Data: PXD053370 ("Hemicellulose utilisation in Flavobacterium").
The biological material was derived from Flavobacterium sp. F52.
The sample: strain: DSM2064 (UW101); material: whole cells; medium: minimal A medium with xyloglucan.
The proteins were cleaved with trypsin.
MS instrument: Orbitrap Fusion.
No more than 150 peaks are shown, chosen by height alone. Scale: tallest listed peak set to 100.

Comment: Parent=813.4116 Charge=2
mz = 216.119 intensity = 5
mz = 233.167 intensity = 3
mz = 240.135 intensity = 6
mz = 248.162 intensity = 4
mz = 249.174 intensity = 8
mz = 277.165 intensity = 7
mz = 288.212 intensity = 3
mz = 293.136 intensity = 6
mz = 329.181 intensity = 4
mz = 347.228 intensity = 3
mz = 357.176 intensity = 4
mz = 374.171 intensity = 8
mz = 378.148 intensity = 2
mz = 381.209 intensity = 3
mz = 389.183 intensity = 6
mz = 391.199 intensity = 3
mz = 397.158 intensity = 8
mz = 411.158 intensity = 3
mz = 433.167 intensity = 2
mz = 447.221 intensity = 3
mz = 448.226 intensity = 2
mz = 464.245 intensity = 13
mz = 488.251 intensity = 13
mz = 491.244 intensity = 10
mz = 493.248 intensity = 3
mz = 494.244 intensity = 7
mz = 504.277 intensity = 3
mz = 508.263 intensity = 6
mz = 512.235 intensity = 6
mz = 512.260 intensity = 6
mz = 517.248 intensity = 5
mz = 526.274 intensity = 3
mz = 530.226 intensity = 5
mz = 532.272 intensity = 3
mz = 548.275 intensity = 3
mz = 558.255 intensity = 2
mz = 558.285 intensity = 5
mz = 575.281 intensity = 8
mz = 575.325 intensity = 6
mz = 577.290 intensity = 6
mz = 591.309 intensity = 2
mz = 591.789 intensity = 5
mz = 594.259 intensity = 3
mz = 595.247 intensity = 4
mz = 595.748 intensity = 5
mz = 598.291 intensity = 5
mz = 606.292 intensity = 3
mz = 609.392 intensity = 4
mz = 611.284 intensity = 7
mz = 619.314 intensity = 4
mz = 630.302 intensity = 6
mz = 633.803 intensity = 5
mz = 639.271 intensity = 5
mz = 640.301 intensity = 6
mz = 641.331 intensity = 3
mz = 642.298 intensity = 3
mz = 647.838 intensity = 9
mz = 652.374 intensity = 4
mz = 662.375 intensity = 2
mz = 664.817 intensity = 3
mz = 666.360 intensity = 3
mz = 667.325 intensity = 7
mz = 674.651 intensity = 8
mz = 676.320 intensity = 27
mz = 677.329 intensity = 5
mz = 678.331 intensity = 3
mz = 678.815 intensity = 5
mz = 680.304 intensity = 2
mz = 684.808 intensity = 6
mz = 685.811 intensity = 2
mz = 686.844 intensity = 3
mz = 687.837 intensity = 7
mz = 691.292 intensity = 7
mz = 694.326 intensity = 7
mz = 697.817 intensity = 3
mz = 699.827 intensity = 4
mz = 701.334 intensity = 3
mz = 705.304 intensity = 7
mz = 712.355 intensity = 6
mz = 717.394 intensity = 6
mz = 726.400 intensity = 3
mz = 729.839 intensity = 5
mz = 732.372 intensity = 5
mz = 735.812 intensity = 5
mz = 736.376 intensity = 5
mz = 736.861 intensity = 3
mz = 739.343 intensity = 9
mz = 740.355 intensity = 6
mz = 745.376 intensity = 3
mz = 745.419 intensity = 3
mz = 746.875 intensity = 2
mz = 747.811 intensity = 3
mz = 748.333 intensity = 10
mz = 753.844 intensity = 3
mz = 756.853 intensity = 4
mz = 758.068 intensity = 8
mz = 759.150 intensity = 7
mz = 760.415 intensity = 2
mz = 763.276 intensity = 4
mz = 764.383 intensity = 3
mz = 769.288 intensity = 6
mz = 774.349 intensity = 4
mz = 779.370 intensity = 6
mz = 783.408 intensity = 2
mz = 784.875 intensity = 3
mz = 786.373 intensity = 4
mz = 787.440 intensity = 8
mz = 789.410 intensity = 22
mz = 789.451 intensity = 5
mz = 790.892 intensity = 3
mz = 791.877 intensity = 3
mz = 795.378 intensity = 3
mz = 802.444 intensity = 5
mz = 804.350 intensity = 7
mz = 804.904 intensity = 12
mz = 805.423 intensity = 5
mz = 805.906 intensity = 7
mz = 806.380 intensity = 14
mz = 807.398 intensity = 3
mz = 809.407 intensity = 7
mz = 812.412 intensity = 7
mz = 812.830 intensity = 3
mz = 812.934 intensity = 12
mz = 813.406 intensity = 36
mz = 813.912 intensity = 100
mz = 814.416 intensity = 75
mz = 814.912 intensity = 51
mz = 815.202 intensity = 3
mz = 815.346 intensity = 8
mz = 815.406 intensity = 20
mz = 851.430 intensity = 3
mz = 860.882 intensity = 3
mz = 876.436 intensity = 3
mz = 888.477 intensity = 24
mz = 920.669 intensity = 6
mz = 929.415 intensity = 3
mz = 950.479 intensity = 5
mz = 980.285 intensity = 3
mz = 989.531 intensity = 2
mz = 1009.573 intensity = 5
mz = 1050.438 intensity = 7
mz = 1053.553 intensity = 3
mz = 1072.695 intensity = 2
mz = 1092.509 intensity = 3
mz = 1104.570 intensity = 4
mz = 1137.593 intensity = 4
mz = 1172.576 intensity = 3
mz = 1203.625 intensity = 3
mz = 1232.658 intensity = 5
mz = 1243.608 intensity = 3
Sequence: AFLDQYVIGQDQTK
ID confidence: 0.99
Modified residues: none; Monoisotopic mass: 1624.8097 Da; Bond coverage: 8 of 13; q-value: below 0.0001; From protein: ATP-dependent Clp protease ATP-binding subunit ClpX (clpX, A0A444VTH6)
What each peak is:
ion	m/z
p^2+	813.406
y6	676.320
y8	888.477
y7	789.410
p-NH3^2+	804.904
y4	491.244
b5	575.281
y6 M+1	677.329
y2	248.162
y5	619.314
y9^2+	526.274
y6 M+2	678.331
b4	447.221
b4 M+1	448.226
b5-NH3	558.255